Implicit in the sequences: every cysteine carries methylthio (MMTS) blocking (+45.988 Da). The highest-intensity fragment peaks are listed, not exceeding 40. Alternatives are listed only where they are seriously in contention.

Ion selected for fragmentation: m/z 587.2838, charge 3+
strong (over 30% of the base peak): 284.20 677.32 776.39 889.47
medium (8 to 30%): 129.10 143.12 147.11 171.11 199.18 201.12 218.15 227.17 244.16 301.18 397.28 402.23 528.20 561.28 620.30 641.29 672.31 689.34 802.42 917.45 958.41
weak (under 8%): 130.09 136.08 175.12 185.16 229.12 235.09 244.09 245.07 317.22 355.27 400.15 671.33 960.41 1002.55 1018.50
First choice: CIHQLTTDLQDEVAK
Confidence: 99%
Theoretical neutral mass: 1758.8281 Da | Mass error: +0.9 ppm | Share of listed intensity explained: 35% | Bond coverage: 11 of 14 | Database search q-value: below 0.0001 | Organism: Saccharomyces cerevisiae
Marked peaks:
* 147.11 = y1
* 218.15 = y2
* 317.22 = y3
* 561.28 = y5
* 689.34 = y6
* 802.42 = y7
* 917.45 = y8
* 1018.50 = y9
* 400.15 = b3
* 528.20 = b4
* 641.29 = b5
* 958.41 = b8
* 129.10 = y1-H2O
* 130.09 = y1-NH3
* 201.12 = y2-NH3
* 671.33 = y6-H2O
* 672.31 = y6-NH3
* 245.07 = b2-H2O
* 235.09 = a2

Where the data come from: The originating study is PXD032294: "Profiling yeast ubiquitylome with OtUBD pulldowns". The sample was obtained from Saccharomyces cerevisiae. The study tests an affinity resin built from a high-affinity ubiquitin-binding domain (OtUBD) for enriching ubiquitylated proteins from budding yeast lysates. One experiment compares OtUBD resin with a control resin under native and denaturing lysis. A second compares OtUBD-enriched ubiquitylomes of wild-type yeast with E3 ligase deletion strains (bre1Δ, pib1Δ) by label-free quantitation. Experimental condition: material: whole cell lysate, affinity pulldown eluate; medium: YPD; time: mid-exponential phase. Peptides were produced with trypsin as the protease. The mass spectrometer used for acquisition was Q Exactive.